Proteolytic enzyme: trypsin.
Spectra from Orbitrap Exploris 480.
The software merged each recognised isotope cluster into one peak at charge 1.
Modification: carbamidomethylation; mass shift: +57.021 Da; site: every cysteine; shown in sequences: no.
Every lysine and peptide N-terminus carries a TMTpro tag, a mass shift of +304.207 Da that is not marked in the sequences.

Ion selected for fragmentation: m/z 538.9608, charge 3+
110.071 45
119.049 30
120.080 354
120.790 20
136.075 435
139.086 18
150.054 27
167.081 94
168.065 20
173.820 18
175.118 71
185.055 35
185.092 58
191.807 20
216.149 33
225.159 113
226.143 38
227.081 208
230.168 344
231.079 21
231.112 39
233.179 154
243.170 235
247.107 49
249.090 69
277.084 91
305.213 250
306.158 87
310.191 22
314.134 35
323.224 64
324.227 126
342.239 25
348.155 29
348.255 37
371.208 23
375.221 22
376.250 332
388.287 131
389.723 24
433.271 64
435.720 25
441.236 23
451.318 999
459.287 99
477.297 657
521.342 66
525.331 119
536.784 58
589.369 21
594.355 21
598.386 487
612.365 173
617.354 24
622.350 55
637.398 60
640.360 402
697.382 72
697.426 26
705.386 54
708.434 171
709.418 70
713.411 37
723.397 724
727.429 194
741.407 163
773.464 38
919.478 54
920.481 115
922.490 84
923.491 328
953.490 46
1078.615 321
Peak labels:
120.080: immonium F
136.075: immonium Y
231.079: int(TM[Oxidation]-H2O)
249.090: int(TM[Oxidation])
277.084: int(M[Oxidation]E)
305.213: whole tag
348.255: a(1)
376.250: b(1)
451.318: y(1)
459.287: b(2)-H2O
477.297: b(2)
598.386: y(2)
612.365: a(3)
622.350: b(3)-H2O
640.360: b(3)
709.418: y(3)-H2O
713.411: a(4)
723.397: b(4)-H2O
727.429: y(3)
741.407: b(4)
953.490: b(6)-CH4SO
First choice: ATYTM[Oxidation]EFK
Conf.: confident, 99%
Mods: oxidation on M5; Calculated monoisotopic mass: 1613.8620 Da; Precursor mass error: -0.9 ppm; Share of listed intensity explained: 59%; Cleavages seen: 7 of 7; Residues the ladder does not order: none